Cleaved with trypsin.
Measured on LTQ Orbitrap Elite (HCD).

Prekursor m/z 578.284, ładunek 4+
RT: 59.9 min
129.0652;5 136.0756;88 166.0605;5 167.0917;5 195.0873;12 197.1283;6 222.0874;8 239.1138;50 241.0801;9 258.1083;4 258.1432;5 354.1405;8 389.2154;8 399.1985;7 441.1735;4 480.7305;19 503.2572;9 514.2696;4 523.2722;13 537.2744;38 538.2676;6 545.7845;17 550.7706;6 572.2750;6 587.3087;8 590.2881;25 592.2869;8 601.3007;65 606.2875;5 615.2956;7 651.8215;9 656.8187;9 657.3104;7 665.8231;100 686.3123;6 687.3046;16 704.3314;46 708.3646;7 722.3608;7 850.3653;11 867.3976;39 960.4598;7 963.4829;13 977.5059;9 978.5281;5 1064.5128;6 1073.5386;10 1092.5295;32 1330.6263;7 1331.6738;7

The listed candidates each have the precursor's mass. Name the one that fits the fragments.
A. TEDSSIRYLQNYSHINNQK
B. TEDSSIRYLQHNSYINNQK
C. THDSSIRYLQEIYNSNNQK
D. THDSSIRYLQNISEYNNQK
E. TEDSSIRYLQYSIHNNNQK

THDSSIRYLQEIYNSNNQK (C). Ion matches (b and y): 2 for A, 4 for B, 17 for C, 11 for D and 2 for E.

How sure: secure
What each peak is: {"Imm-Y": 136.0756, "b2": 239.1138, "int. QE": 258.1083, "y2-17": 258.1432, "b3": 354.1405, "y3": 389.2154, "b7(2+)": 399.1985, "b4": 441.1735, "b8(2+)": 480.7305, "y4": 503.2572, "b9(2+)": 537.2744, "y5-18": 572.2750, "y5": 590.2881, "b10(2+)": 601.3007, "b11-18(2+)": 656.8187, "b11-17(2+)": 657.3104, "b11(2+)": 665.8231, "y6-17": 687.3046, "y6": 704.3314, "b12(2+)": 722.3608, "y7-17": 850.3653, "y7": 867.3976, "b8": 960.4598, "b9": 1073.5386, "b11": 1330.6263}